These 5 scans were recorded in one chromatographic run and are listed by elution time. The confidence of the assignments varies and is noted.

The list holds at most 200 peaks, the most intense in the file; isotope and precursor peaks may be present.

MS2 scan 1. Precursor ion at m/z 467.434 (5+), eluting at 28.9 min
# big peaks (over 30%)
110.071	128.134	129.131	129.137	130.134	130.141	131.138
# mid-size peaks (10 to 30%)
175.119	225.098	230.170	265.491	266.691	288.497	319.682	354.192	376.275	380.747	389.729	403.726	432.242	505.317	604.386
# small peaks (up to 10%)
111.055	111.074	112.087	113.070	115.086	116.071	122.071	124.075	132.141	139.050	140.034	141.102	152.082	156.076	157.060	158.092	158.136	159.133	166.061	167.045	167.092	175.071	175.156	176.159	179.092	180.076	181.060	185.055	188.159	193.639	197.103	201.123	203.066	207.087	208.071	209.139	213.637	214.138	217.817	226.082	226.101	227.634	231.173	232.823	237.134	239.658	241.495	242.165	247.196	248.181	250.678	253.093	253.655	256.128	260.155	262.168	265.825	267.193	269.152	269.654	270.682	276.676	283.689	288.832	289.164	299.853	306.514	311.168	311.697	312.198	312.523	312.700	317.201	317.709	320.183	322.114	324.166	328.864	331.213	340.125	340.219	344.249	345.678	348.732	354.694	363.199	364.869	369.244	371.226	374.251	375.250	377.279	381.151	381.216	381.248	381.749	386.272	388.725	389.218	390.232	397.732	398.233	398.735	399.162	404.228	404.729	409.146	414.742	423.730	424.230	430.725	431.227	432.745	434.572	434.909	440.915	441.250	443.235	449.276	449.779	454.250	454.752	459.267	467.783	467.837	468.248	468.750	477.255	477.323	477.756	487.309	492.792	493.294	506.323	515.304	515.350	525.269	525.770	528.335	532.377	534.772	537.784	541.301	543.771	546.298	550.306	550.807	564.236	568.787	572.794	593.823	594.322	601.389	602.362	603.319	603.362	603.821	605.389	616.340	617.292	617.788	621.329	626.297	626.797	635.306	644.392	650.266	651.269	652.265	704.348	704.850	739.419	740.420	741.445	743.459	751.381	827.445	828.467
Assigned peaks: 110.07 -> imm H, 111.07 -> imm H iso1, 112.09 -> imm R-NH3, 128.13 -> reporter ion, 129.13 -> reporter ion, 129.14 -> reporter ion, 130.13 -> reporter ion, 130.14 -> reporter ion, 131.14 -> reporter ion, 132.14 -> reporter ion iso1, 193.64 -> b1++, 230.17 -> intact tag, 231.17 -> intact tag iso1, 265.49 -> b4+++, 265.83 -> b4+++ iso1, 322.11 -> int DSH-H2O, 324.17 -> int SHV, 331.21 -> b3-H2O++, 340.13 -> int DSH, 340.22 -> b3++, 371.23 -> y4++, 376.28 -> y1, 377.28 -> y1 iso1, 386.27 -> b1, 388.73 -> b4-H2O++, 389.22 -> b4-NH3++, 397.73 -> b4++, 398.23 -> b4++ iso1, 398.74 -> b4++ iso2, 414.74 -> y5++, 432.24 -> b5-H3PO4++, 432.75 -> b5-H3PO4++ iso1, 487.31 -> y2-H2O, 505.32 -> y2, 506.32 -> y2 iso1, 546.30 -> b7-H3PO4++, 572.79 -> y8++, 603.32 -> b8-H3PO4++, 603.82 -> b8-H3PO4++ iso1, 604.39 -> y3, 605.39 -> y3 iso1, 704.35 -> b10-H3PO4++, 704.85 -> b10-H3PO4++ iso1, 741.45 -> y4
Assignment: [+229.1629]-RRHDS[+79.9663]VENSDSHVEK[+229.1629]
Estimated confidence: probable, 95%
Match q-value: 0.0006

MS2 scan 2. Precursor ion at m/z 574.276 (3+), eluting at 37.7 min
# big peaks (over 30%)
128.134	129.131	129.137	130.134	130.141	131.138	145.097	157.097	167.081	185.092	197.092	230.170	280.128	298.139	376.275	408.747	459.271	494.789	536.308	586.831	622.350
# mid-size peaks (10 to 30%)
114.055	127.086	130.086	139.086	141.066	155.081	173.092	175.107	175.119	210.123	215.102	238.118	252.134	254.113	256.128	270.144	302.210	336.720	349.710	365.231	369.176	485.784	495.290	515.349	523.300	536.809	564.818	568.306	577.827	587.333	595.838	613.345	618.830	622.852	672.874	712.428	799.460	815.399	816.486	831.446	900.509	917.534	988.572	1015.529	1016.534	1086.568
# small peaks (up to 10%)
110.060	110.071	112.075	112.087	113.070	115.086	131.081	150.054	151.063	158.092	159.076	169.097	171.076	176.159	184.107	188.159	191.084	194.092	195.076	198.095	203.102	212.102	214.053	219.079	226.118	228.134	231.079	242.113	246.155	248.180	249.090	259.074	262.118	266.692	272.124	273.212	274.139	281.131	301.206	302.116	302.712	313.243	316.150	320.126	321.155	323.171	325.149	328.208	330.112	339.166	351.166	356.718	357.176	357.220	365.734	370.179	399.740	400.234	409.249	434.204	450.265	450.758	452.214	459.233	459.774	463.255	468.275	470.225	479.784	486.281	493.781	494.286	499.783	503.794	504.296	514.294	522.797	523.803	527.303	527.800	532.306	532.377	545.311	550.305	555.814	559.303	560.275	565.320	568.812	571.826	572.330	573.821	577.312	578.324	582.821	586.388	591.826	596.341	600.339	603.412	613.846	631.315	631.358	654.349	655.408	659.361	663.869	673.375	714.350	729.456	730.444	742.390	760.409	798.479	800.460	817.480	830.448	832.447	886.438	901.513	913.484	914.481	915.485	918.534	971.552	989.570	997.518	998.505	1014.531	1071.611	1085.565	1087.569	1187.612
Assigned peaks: 112.09 -> imm R-NH3, 114.06 -> b1, 128.13 -> reporter ion, 129.13 -> reporter ion, 129.14 -> reporter ion, 130.13 -> reporter ion, 130.14 -> reporter ion, 131.14 -> reporter ion, 197.09 -> b2-H2O, 198.10 -> b2-H2O iso1, 215.10 -> b2, 230.17 -> intact tag, 256.13 -> int TTA-H2O, 266.69 -> y2++, 274.14 -> int TTA, 298.14 -> b3-H2O, 302.12 -> int ATM[+15.9949]-H2O, 302.21 -> y3++, 302.71 -> y3++ iso1, 316.15 -> b3, 320.13 -> int ATM[+15.9949], 336.72 -> y4-H3PO4++, 365.23 -> y5-H3PO4++, 365.73 -> y5-H3PO4++ iso1, 369.18 -> b4-H2O, 370.18 -> b4-H2O iso1, 376.28 -> y1, 408.75 -> y6-H3PO4++, 409.25 -> y6-H3PO4++ iso1, 459.27 -> y7-H3PO4++, 459.77 -> y7-H3PO4++ iso1, 470.23 -> b5-H2O, 494.79 -> y8-H3PO4++, 495.29 -> y8-H3PO4++ iso1, 515.35 -> y2-NH3, 532.38 -> y2, 568.31 -> y9-H3PO4++, 568.81 -> y9-H3PO4++ iso1, 586.39 -> y3-NH3, 603.41 -> y3, 618.83 -> y10-H3PO4++, 654.35 -> y11-H3PO4++, 729.46 -> y5-H3PO4, 816.49 -> y6-H3PO4, 917.53 -> y7-H3PO4, 918.53 -> y7-H3PO4 iso1, 988.57 -> y8-H3PO4, 989.57 -> y8-H3PO4 iso1
Assignment: [+42.0106]-ATTATM[+15.9949]ATSGS[+79.9663]ARK[+229.1629]
Estimated confidence: secure, 99%

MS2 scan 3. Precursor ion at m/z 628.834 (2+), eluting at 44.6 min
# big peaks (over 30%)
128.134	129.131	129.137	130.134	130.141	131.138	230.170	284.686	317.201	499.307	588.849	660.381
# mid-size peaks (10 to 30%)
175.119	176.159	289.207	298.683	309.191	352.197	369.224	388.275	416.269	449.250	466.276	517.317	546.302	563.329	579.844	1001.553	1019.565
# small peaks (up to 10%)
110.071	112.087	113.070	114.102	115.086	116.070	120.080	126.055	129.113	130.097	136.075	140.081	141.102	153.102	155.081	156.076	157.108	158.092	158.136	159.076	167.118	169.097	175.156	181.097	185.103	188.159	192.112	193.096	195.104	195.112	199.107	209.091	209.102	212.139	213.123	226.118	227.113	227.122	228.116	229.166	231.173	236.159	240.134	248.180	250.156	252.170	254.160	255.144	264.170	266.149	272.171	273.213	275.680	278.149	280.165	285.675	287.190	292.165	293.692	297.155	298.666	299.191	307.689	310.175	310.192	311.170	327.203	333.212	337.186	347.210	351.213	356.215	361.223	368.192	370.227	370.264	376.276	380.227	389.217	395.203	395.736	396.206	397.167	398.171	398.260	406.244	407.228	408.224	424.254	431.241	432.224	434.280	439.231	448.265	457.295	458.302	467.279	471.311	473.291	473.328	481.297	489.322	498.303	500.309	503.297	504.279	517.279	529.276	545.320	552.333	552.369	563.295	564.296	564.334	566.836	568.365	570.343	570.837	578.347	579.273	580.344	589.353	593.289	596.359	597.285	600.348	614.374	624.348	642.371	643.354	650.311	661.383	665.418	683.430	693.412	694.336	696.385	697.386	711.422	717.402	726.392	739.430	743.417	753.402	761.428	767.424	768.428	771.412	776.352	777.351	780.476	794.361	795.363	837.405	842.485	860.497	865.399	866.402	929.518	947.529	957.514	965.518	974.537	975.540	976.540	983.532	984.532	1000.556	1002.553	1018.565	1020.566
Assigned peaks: 112.09 -> imm R-NH3, 128.13 -> reporter ion, 129.11 -> imm R, 129.13 -> reporter ion, 129.14 -> reporter ion, 130.13 -> reporter ion, 130.14 -> reporter ion, 131.14 -> reporter ion, 157.11 -> y1-H2O, 158.09 -> y1-NH3, 167.12 -> int PP-CO, 175.12 -> y1, 195.11 -> int PP, 230.17 -> intact tag, 231.17 -> intact tag iso1, 254.16 -> y2-H2O, 255.14 -> y2-NH3, 272.17 -> y2, 289.21 -> a1, 292.17 -> int PPP, 317.20 -> b1, 351.21 -> y3-H2O, 352.20 -> y3-NH3, 369.22 -> y3, 370.23 -> y3 iso1, 388.28 -> a2, 389.22 -> int PPPP, 398.26 -> b2-H2O, 416.27 -> b2, 448.27 -> y4-H2O, 449.25 -> y4-NH3, 466.28 -> y4, 467.28 -> y4 iso1, 499.31 -> b3-H3PO4, 500.31 -> b3-H3PO4 iso1, 546.30 -> y5-NH3, 563.33 -> y5, 564.33 -> y5 iso1, 579.27 -> b3-H2O, 579.84 -> precursor-H3PO4++, 580.34 -> precursor-H3PO4++ iso1, 596.36 -> b4-H3PO4, 597.29 -> b3, 643.35 -> y6-NH3, 660.38 -> y6, 661.38 -> y6 iso1, 693.41 -> b5-H3PO4, 694.34 -> b4, 743.42 -> y7-H3PO4, 842.49 -> y8-H3PO4
Assignment: [+229.1629]-SVT[+79.9663]PPPPPR
Estimated confidence: uncertain, 55%
Alternatives: [+229.1629]-S[+79.9663]VTPPPPPR, uncertain, 40%

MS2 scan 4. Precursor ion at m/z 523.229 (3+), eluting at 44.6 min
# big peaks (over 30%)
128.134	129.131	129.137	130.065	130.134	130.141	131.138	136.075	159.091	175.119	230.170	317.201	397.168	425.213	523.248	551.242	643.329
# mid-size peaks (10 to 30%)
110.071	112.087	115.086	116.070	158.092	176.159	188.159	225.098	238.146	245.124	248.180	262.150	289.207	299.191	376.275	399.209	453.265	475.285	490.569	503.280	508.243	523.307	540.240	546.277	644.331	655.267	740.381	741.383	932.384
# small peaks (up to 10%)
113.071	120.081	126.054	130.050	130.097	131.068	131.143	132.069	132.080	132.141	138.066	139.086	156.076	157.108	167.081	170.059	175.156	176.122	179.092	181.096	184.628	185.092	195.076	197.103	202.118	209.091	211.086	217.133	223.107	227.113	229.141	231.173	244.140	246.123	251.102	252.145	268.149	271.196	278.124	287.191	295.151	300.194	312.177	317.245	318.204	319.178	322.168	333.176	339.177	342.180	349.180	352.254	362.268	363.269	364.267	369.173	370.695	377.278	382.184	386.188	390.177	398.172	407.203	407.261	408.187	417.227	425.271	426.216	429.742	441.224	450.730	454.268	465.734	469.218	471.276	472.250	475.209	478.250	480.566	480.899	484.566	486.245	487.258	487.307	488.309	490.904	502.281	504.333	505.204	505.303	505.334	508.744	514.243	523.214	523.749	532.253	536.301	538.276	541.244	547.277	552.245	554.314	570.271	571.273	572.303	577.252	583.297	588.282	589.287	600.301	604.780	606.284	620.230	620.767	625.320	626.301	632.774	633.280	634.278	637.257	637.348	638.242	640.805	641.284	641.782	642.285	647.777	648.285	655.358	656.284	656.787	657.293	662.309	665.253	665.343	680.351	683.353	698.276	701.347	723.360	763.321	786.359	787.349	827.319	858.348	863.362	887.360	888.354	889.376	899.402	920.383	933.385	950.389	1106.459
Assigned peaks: 112.09 -> imm R-NH3, 128.13 -> reporter ion, 129.13 -> reporter ion, 129.14 -> reporter ion, 130.13 -> reporter ion, 130.14 -> reporter ion, 131.14 -> reporter ion, 131.14 -> reporter ion, 136.08 -> imm Y, 157.11 -> y1-H2O, 158.09 -> y1-NH3, 159.09 -> imm W, 175.12 -> y1, 176.12 -> y1 iso1, 230.17 -> intact tag, 231.17 -> intact tag iso1, 244.14 -> y2-H2O, 245.12 -> y2-NH3, 262.15 -> y2, 289.21 -> a1, 317.20 -> b1, 318.20 -> b1 iso1, 407.20 -> y3-H2O, 408.19 -> y3-NH3, 425.21 -> y3, 426.22 -> y3 iso1, 465.73 -> b6-H3PO4++, 475.29 -> a2, 490.57 -> precursor-H3PO4+++, 490.90 -> precursor-H3PO4+++ iso1, 503.28 -> b2, 540.24 -> y4, 541.24 -> y4 iso1, 572.30 -> b3-H3PO4, 577.25 -> y9-H3PO4++, 604.78 -> b8-H3PO4++, 637.26 -> y5-H2O, 638.24 -> y5-NH3, 655.27 -> y5
Assignment: [+229.1629]-SWS[+79.9663]SRDDYSR
Estimated confidence: favoured, 75%
Alternatives: [+229.1629]-SWSS[+79.9663]RDDYSR, outside chance, 25%

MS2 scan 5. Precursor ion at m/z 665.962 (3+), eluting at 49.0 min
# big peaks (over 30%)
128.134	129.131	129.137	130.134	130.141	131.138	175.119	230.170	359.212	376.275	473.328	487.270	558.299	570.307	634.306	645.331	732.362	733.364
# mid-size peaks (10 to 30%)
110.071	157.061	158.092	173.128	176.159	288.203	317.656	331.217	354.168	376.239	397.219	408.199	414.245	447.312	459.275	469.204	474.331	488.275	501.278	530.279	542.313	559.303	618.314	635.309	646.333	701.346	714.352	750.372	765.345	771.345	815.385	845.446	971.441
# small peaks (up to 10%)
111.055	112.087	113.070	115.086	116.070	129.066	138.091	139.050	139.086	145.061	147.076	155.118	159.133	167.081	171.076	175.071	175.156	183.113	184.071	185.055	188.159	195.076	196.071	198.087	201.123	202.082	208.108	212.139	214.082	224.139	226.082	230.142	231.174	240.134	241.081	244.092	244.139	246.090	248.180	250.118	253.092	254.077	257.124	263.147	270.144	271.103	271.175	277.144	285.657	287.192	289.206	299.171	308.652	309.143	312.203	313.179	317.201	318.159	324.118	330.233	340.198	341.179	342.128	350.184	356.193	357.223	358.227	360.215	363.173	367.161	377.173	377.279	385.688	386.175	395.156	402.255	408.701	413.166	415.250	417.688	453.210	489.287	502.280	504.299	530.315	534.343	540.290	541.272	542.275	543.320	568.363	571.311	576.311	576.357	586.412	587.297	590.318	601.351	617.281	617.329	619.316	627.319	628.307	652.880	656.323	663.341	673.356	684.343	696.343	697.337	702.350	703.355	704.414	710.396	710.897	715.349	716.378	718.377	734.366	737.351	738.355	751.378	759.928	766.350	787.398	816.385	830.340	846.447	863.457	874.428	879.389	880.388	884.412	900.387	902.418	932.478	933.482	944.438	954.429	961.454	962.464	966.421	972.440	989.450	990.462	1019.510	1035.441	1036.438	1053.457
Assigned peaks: 112.09 -> imm R-NH3, 128.13 -> reporter ion, 129.13 -> reporter ion, 129.14 -> reporter ion, 130.13 -> reporter ion, 130.14 -> reporter ion, 131.14 -> reporter ion, 145.06 -> int SG, 147.08 -> int SS-CO, 157.06 -> int SS-H2O, 158.09 -> y1-NH3, 173.13 -> int SI-CO, 175.07 -> int SS, 175.12 -> y1, 183.11 -> int SI-H2O, 184.07 -> int NS-H2O, 201.12 -> int SI, 202.08 -> int NS, 230.17 -> intact tag, 231.17 -> intact tag iso1, 246.09 -> int MN, 271.18 -> y2-NH3, 288.20 -> y2, 289.21 -> y2 iso1, 331.22 -> a1, 357.22 -> y3-H3PO4, 359.21 -> b1, 360.22 -> b1 iso1, 414.25 -> y4-H3PO4, 459.28 -> a2, 487.27 -> b2, 488.28 -> b2 iso1, 501.28 -> y5-H3PO4, 502.28 -> y5-H3PO4 iso1, 558.30 -> y6-H3PO4, 559.30 -> y6-H3PO4 iso1, 570.31 -> b3-CH4SO, 571.31 -> b3-CH4SO iso1, 617.28 -> b3-NH3, 634.31 -> b3, 635.31 -> b3 iso1, 645.33 -> y7-H3PO4, 646.33 -> y7-H3PO4 iso1, 701.35 -> b4-CH4SO, 702.35 -> b4-CH4SO iso1, 703.36 -> b4-CH4SO iso2, 732.36 -> y8-H3PO4, 733.36 -> y8-H3PO4 iso1, 734.37 -> y8-H3PO4 iso2, 737.35 -> a4, 738.36 -> a4 iso1, 765.35 -> b4, 766.35 -> b4 iso1, 815.39 -> b5-CH4SO, 816.39 -> b5-CH4SO iso1, 830.34 -> y8, 845.45 -> y9-H3PO4, 846.45 -> y9-H3PO4 iso1, 879.39 -> b5, 880.39 -> b5 iso1, 902.42 -> b6-CH4SO, 932.48 -> y10-H3PO4, 933.48 -> y10-H3PO4 iso1, 966.42 -> b6, 989.45 -> b7-CH4SO, 990.46 -> b7-CH4SO iso1, 1019.51 -> y11-H3PO4, 1035.44 -> b7-H2O, 1036.44 -> b7-H2O iso1, 1053.46 -> b7
Assignment: [+229.1629]-EQM[+15.9949]MNSSISSGSGS[+79.9663]LR
Estimated confidence: probable, 90%
Alternatives: [+229.1629]-EQM[+15.9949]MNSSISSGS[+79.9663]GSLR, outside chance, 5%

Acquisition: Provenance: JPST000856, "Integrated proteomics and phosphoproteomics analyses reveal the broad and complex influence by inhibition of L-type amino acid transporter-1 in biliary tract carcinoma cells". The analysed material came from Homo sapiens. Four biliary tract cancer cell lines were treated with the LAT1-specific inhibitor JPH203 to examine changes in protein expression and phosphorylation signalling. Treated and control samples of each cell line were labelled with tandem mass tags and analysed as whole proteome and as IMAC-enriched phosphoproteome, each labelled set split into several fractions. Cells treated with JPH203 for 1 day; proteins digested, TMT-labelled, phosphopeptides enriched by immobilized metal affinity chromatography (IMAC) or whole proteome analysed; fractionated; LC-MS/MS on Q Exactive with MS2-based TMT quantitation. Conditions of this sample: strain: KKU-100; material: biliary tract cancer cells; extract: IMAC phosphopeptide enrichment. The proteins were cleaved with trypsin. Analysis was carried out on Q Exactive.